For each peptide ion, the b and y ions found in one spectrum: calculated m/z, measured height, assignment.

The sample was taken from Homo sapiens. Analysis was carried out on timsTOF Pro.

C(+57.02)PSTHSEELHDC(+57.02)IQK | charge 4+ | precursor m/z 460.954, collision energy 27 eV
mz=275.171; abundance=31; annotation=y2
mz=292.118; abundance=70; annotation=b5^2
mz=335.634; abundance=61; annotation=b6^2
mz=345.123; abundance=35; annotation=b3
mz=388.255; abundance=53; annotation=y3
mz=400.156; abundance=67; annotation=b7^2
mz=400.690; abundance=71; annotation=y6^2
mz=464.677; abundance=77; annotation=b8^2
mz=548.286; abundance=100; annotation=y4
mz=583.229; abundance=12; annotation=b5
mz=629.790; abundance=31; annotation=y10^2
mz=647.262; abundance=61; annotation=b11^2
mz=663.313; abundance=57; annotation=y5
mz=670.261; abundance=30; annotation=b6
mz=698.320; abundance=28; annotation=y11^2
mz=748.844; abundance=30; annotation=y12^2
mz=792.360; abundance=42; annotation=y13^2
mz=800.372; abundance=69; annotation=y6
mz=913.456; abundance=80; annotation=y7
mz=928.346; abundance=12; annotation=b8

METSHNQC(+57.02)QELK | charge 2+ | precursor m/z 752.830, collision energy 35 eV
mz=362.138; abundance=15; annotation=b3
mz=586.229; abundance=75; annotation=b5
mz=677.329; abundance=36; annotation=y5
mz=700.272; abundance=100; annotation=b6
mz=805.387; abundance=15; annotation=y6
mz=919.430; abundance=69; annotation=y7
mz=1056.489; abundance=54; annotation=y8
mz=1373.611; abundance=15; annotation=y11

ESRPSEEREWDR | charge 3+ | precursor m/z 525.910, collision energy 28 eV
mz=290.146; abundance=26; annotation=y2
mz=373.183; abundance=64; annotation=b3
mz=381.188; abundance=43; annotation=y5^2
mz=445.709; abundance=100; annotation=y6^2
mz=476.225; abundance=10; annotation=y3
mz=486.231; abundance=33; annotation=b8^2
mz=510.231; abundance=21; annotation=y7^2
mz=550.752; abundance=31; annotation=b9^2
mz=553.747; abundance=77; annotation=y8^2
mz=557.268; abundance=18; annotation=b5
mz=602.273; abundance=38; annotation=y9^2
mz=605.268; abundance=37; annotation=y4
mz=686.310; abundance=48; annotation=b6
mz=701.305; abundance=51; annotation=b11^2
mz=815.353; abundance=7; annotation=b7
mz=890.411; abundance=20; annotation=y6

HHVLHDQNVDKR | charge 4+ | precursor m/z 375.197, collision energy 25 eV
mz=259.158; abundance=82; annotation=y4^2
mz=275.125; abundance=77; annotation=b2
mz=303.214; abundance=100; annotation=y2
mz=312.672; abundance=67; annotation=b5^2
mz=370.185; abundance=43; annotation=b6^2
mz=374.194; abundance=45; annotation=b3
mz=418.241; abundance=90; annotation=y3
mz=434.215; abundance=80; annotation=b7^2
mz=487.278; abundance=45; annotation=b4
mz=491.236; abundance=91; annotation=b8^2
mz=517.309; abundance=37; annotation=y4
mz=631.352; abundance=65; annotation=y5
mz=739.363; abundance=34; annotation=b6
mz=759.411; abundance=51; annotation=y6
mz=867.422; abundance=12; annotation=b7

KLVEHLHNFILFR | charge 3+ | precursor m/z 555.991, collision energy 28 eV
mz=322.187; abundance=23; annotation=y2
mz=429.253; abundance=27; annotation=b7^2
mz=435.271; abundance=100; annotation=y3
mz=548.355; abundance=28; annotation=y4
mz=598.838; abundance=27; annotation=y9^2
mz=607.356; abundance=46; annotation=b5
mz=663.359; abundance=57; annotation=y10^2
mz=695.424; abundance=55; annotation=y5
mz=712.893; abundance=25; annotation=y11^2
mz=720.440; abundance=26; annotation=b6
mz=769.436; abundance=56; annotation=y12^2
mz=809.467; abundance=40; annotation=y6
mz=857.499; abundance=25; annotation=b7
mz=946.526; abundance=14; annotation=y7
mz=1059.610; abundance=24; annotation=y8

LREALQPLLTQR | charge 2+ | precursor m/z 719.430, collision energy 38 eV
mz=399.235; abundance=83; annotation=b3
mz=470.272; abundance=89; annotation=b4
mz=630.393; abundance=57; annotation=y5
mz=711.415; abundance=89; annotation=b6
mz=727.446; abundance=100; annotation=y6
mz=968.589; abundance=43; annotation=y8

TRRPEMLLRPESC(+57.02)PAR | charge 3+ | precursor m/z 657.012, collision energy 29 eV
mz=343.209; abundance=17; annotation=y3
mz=414.257; abundance=100; annotation=b3
mz=590.271; abundance=67; annotation=y5
mz=640.353; abundance=17; annotation=b5
mz=665.342; abundance=50; annotation=y11^2
mz=690.382; abundance=40; annotation=b11^2
mz=778.390; abundance=100; annotation=y13^2
mz=816.367; abundance=66; annotation=y7
mz=856.440; abundance=69; annotation=y14^2
mz=897.959; abundance=100; annotation=b15^2
mz=997.561; abundance=66; annotation=b8

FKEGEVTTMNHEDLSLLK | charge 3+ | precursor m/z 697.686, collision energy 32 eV
mz=260.197; abundance=100; annotation=y2
mz=276.171; abundance=81; annotation=b2
mz=373.281; abundance=52; annotation=y3
mz=405.213; abundance=86; annotation=b3
mz=477.766; abundance=71; annotation=y8^2
mz=573.397; abundance=48; annotation=y5
mz=591.277; abundance=60; annotation=b5
mz=600.308; abundance=85; annotation=y10^2
mz=637.795; abundance=61; annotation=b11^2
mz=650.832; abundance=91; annotation=y11^2
mz=688.424; abundance=51; annotation=y6
mz=690.346; abundance=58; annotation=b6
mz=701.356; abundance=51; annotation=y12^2
mz=702.317; abundance=45; annotation=b12^2
mz=750.890; abundance=83; annotation=y13^2
mz=759.830; abundance=39; annotation=b13^2
mz=791.393; abundance=30; annotation=b7
mz=816.372; abundance=67; annotation=b14^2
mz=817.467; abundance=34; annotation=y7
mz=843.922; abundance=83; annotation=y15^2
mz=859.888; abundance=31; annotation=b15^2
mz=908.443; abundance=77; annotation=y16^2
mz=916.430; abundance=31; annotation=b16^2
mz=954.525; abundance=12; annotation=y8
mz=972.491; abundance=44; annotation=y17^2
mz=972.972; abundance=30; annotation=b17^2
mz=1137.525; abundance=12; annotation=b10
mz=1199.609; abundance=34; annotation=y10

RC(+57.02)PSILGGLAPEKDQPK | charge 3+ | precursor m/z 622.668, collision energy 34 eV
mz=244.166; abundance=10; annotation=y2
mz=372.224; abundance=24; annotation=y3
mz=414.192; abundance=25; annotation=b3
mz=421.221; abundance=46; annotation=b8^2
mz=421.224; abundance=45; annotation=y7^2
mz=456.743; abundance=8; annotation=y8^2
mz=487.251; abundance=17; annotation=y4
mz=501.224; abundance=5; annotation=b4
mz=513.282; abundance=23; annotation=b10^2
mz=570.306; abundance=4; annotation=y11^2
mz=614.308; abundance=44; annotation=b5
mz=615.346; abundance=9; annotation=y5
mz=727.392; abundance=4; annotation=b6
mz=744.389; abundance=4; annotation=y6
mz=747.890; abundance=31; annotation=b14^2
mz=775.433; abundance=17; annotation=y15^2
mz=784.413; abundance=5; annotation=b7
mz=811.920; abundance=18; annotation=b15^2
mz=841.435; abundance=32; annotation=b8
mz=841.441; abundance=100; annotation=y7
mz=912.479; abundance=16; annotation=y8
mz=954.519; abundance=19; annotation=b9
mz=1025.556; abundance=5; annotation=b10
mz=1025.563; abundance=9; annotation=y9
mz=1082.584; abundance=18; annotation=y10
mz=1139.605; abundance=9; annotation=y11
mz=1252.690; abundance=16; annotation=y12
mz=1549.858; abundance=16; annotation=y15

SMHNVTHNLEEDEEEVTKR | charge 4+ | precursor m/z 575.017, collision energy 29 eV
mz=303.214; abundance=25; annotation=y2
mz=356.139; abundance=100; annotation=b3
mz=404.262; abundance=73; annotation=y3
mz=461.203; abundance=46; annotation=b8^2
mz=470.182; abundance=19; annotation=b4
mz=503.246; abundance=55; annotation=y8^2
mz=503.330; abundance=48; annotation=y4
mz=517.745; abundance=46; annotation=b9^2
mz=567.767; abundance=63; annotation=y9^2
mz=569.250; abundance=27; annotation=b5
mz=582.267; abundance=37; annotation=b10^2
mz=632.289; abundance=27; annotation=y10^2
mz=632.373; abundance=63; annotation=y5
mz=646.788; abundance=33; annotation=b11^2
mz=670.298; abundance=24; annotation=b6
mz=688.831; abundance=31; annotation=y11^2
mz=704.302; abundance=80; annotation=b12^2
mz=745.852; abundance=35; annotation=y12^2
mz=761.415; abundance=43; annotation=y6
mz=768.823; abundance=15; annotation=b13^2
mz=807.357; abundance=30; annotation=b7
mz=833.344; abundance=29; annotation=b14^2
mz=864.905; abundance=30; annotation=y14^2
mz=890.458; abundance=14; annotation=y7
mz=914.440; abundance=27; annotation=y15^2
mz=921.400; abundance=24; annotation=b8
mz=1005.485; abundance=6; annotation=y8
mz=1034.484; abundance=19; annotation=b9
mz=1134.527; abundance=25; annotation=y9
mz=1263.570; abundance=7; annotation=y10

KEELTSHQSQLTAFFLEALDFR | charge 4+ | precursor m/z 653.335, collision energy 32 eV
mz=322.187; abundance=88; annotation=y2
mz=437.214; abundance=48; annotation=y3
mz=550.298; abundance=83; annotation=y4
mz=584.783; abundance=12; annotation=b10^2
mz=621.336; abundance=38; annotation=y5
mz=688.351; abundance=31; annotation=b6
mz=727.368; abundance=38; annotation=b13^2
mz=750.378; abundance=100; annotation=y6
mz=800.902; abundance=63; annotation=b14^2
mz=863.462; abundance=24; annotation=y7
mz=874.436; abundance=27; annotation=b15^2
mz=995.499; abundance=40; annotation=b17^2

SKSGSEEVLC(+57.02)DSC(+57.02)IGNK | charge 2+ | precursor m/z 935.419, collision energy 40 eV
mz=216.134; abundance=98; annotation=b2
mz=303.166; abundance=89; annotation=b3
mz=318.177; abundance=10; annotation=y3
mz=360.188; abundance=23; annotation=b4
mz=431.261; abundance=27; annotation=y4
mz=447.220; abundance=26; annotation=b5
mz=576.262; abundance=55; annotation=b6
mz=591.292; abundance=100; annotation=y5
mz=678.324; abundance=78; annotation=y6
mz=705.305; abundance=9; annotation=b7
mz=793.351; abundance=19; annotation=y7
mz=804.373; abundance=47; annotation=b8
mz=917.457; abundance=37; annotation=b9
mz=953.382; abundance=57; annotation=y8
mz=1066.466; abundance=15; annotation=y9
mz=1077.488; abundance=20; annotation=b10
mz=1165.534; abundance=9; annotation=y10
mz=1294.577; abundance=9; annotation=y11
mz=1552.662; abundance=11; annotation=b14

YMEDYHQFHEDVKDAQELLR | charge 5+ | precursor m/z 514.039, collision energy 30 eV
mz=288.203; abundance=31; annotation=y2
mz=295.111; abundance=50; annotation=b2
mz=401.287; abundance=100; annotation=y3
mz=424.154; abundance=23; annotation=b3
mz=486.777; abundance=27; annotation=y8^2
mz=530.330; abundance=46; annotation=y4
mz=536.311; abundance=15; annotation=y9^2
mz=539.181; abundance=45; annotation=b4
mz=593.825; abundance=32; annotation=y10^2
mz=626.248; abundance=34; annotation=b9^2
mz=658.346; abundance=29; annotation=y11^2
mz=658.388; abundance=51; annotation=y5
mz=726.876; abundance=94; annotation=y12^2
mz=729.425; abundance=85; annotation=y6
mz=800.410; abundance=25; annotation=y13^2
mz=844.452; abundance=44; annotation=y7
mz=864.439; abundance=29; annotation=y14^2
mz=972.547; abundance=14; annotation=y8
mz=1071.616; abundance=31; annotation=y9
mz=1186.643; abundance=8; annotation=y10

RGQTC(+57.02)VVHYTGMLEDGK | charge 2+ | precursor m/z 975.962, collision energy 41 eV
mz=561.288; abundance=100; annotation=y5
mz=749.350; abundance=57; annotation=y7
mz=801.404; abundance=52; annotation=b7
mz=850.398; abundance=50; annotation=y8
mz=938.463; abundance=81; annotation=b8